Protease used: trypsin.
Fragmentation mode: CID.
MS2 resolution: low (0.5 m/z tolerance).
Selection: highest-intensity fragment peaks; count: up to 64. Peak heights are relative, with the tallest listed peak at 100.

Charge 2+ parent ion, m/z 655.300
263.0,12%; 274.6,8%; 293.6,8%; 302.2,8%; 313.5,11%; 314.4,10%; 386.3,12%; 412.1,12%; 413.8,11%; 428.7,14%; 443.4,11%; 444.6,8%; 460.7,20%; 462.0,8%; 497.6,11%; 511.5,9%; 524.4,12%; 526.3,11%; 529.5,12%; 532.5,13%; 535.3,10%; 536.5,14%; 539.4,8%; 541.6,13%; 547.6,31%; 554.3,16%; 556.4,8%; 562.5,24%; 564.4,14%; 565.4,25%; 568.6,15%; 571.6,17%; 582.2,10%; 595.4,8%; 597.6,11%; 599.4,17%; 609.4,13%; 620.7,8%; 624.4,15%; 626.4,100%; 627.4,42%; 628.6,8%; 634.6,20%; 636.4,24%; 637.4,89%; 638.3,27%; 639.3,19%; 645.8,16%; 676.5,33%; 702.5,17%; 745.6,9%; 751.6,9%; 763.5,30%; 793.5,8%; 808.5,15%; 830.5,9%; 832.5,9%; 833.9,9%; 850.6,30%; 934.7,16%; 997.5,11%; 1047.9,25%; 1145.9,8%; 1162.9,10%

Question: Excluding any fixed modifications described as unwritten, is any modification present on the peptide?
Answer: Modifications to report: none.

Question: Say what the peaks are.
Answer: y5 (562.5) | y7 +GG (676.5) | y8 +S (763.5) | y9 +S (850.6) | y10 +F (997.5) | b3 +LAQ (313.5) | b5 +FS (547.6) | b6 +S (634.6) | b10 (934.7) | b11 +L (1047.9) | y8-H2O (745.6) | y9-H2O (832.5) | b4-NH3 (443.4) | b5-H2O (529.5) | b12-NH3 (1145.9)

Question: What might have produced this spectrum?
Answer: LAQFSSGGGELDE (0.99)